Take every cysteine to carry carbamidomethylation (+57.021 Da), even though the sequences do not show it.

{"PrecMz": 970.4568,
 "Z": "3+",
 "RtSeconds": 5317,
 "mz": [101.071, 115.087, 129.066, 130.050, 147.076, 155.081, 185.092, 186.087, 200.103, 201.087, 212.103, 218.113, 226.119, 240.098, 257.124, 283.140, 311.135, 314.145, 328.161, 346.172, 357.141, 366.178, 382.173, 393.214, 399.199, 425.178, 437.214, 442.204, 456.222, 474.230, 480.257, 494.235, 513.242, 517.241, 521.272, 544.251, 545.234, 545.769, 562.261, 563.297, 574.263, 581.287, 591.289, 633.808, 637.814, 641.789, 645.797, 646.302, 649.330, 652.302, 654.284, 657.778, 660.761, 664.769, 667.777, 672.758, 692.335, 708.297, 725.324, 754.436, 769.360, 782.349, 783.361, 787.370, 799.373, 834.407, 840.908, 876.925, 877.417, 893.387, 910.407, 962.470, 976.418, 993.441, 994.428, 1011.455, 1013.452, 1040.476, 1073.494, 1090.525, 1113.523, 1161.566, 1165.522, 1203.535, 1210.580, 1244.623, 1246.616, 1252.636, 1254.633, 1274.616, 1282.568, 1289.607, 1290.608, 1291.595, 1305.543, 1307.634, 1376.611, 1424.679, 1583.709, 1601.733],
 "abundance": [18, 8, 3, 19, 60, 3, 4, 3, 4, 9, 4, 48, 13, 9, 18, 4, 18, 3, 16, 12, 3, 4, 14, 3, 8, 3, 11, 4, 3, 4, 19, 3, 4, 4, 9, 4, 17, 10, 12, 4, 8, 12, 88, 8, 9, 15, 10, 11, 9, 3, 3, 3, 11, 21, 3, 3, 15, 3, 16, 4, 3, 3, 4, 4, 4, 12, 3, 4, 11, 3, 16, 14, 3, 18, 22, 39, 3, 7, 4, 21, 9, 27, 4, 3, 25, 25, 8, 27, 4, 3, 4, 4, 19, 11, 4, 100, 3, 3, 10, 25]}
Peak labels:
a1	101.071
y1-H2O	129.066
y1-NH3	130.050
y1	147.076
internal-PG	155.081
internal-GQ	186.087
y2-H2O	200.103
y2-NH3	201.087
internal-GPG	212.103
y2	218.113
internal-PQ	226.119
b2-NH3	240.098
b2	257.124
internal-GPQ	283.140
b3-NH3	311.135
internal-QQG	314.145
b3	328.161
y3	346.172
internal-PGPGG	366.178
b4-NH3	382.173
internal-PPPT	393.214
b4	399.199
internal-PGGPQ	437.214
internal-QQGQ	442.204
y4-H2O	456.222
y4	474.230
internal-PPPTQ	521.272
b5-H2O	544.251
b5-NH3	545.234
b5	562.261
internal-PPPTQQ	649.330
b6-NH3	708.297
b6	725.324
b7	782.349
y7	787.370
b8-NH3	893.387
b8	910.407
b9-H2O	993.441
b9-NH3	994.428
b9	1011.455
y10	1113.523
b11	1165.522
y11	1210.580
y12-NH3	1290.608
y12	1307.634
b14	1376.611
b16-H2O	1583.709
b16	1601.733
Potential peptides:
1. QQAAYYGQTPGPGGPQPPPTQQGQQQAQ isolated at M+1 [strong]
Elemental formula: C125H186N38O43 | Calculated monoisotopic mass: 2907.3536 Da | Intensity explained: 57% | Backbone bonds with an ion: 18 of 27 | From protein: Far upstream element-binding protein 2 (KHSRP, Q92945) | Protein positions: 684-711 | Taxon: Homo sapiens | Residues whose order the peaks leave open: P10-G11, P12-G14, P15-Q16, P19-Q21, Q22-Q24

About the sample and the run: The origin of the sample is Homo sapiens. Sample details: material: cells; strain: 143B.TK- and its rho0 derivative (mixed); method: SILAC labelling, Q Exactive; silac mix: rho0 cells versus parental 143B.TK- cells. Dissociation method: HCD.